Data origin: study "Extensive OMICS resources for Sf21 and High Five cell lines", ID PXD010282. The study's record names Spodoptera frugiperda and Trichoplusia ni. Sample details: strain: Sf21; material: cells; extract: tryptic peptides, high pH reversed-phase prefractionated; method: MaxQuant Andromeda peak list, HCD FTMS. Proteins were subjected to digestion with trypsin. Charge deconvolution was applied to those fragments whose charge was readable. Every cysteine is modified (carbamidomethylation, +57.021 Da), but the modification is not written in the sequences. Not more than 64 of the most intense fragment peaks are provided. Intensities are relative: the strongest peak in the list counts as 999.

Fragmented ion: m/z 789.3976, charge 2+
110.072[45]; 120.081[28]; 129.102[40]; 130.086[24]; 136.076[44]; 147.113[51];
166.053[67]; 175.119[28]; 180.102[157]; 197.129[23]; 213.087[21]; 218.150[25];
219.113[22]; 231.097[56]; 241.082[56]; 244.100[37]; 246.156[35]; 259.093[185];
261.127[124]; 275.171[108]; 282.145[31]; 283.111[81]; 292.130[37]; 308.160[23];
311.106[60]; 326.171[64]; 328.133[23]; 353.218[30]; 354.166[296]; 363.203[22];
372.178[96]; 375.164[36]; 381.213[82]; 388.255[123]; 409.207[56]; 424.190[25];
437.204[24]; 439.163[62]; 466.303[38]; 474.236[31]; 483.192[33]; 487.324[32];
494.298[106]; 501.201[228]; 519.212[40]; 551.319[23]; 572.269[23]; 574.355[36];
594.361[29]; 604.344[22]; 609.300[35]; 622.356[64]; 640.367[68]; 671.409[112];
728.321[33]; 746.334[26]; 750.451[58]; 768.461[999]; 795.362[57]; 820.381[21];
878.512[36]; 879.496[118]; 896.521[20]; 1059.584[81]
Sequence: EELM(+15.99)YQPPSVLGAK 0.99
Elemental formula: C70H112N16O23S | Calculated mass: 1576.7807 Da | Cleavages seen: 12 of 13 | Neutral mass: 1576.781 Da
Peak annotations: 129.10 (y1-H2O+), 130.09 (y1-NH3+), 136.08 (immonium Y), 147.11 (y1+), 218.15 (y2+), 231.10 (a2+), 241.08 (b2-H2O+), 259.09 (b2+), 261.13 (internal LM(+15.99)), 275.17 (y3+), 282.15 (internal PPS), 283.11 (internal M(+15.99)Y-CO), 292.13 (internal YQ), 311.11 (internal M(+15.99)Y), 354.17 (b3-H2O+), 372.18 (b3+), 381.21 (internal PPSV), 388.26 (y4+), 424.19 (internal LM(+15.99)Y), 439.16 (internal M(+15.99)YQ), 487.32 (y5+), 494.30 (internal PPSVL), 501.20 (b4-H2O+), 519.21 (b4+), 551.32 (internal PPSVLG), 574.36 (y6+), 671.41 (y7+), 746.33 (b6-CH4SO+), 750.45 (y8-H2O+), 768.46 (y8+), 878.51 (y9-H2O+), 879.50 (y9-NH3+), 896.52 (y9+), 1059.58 (y10+)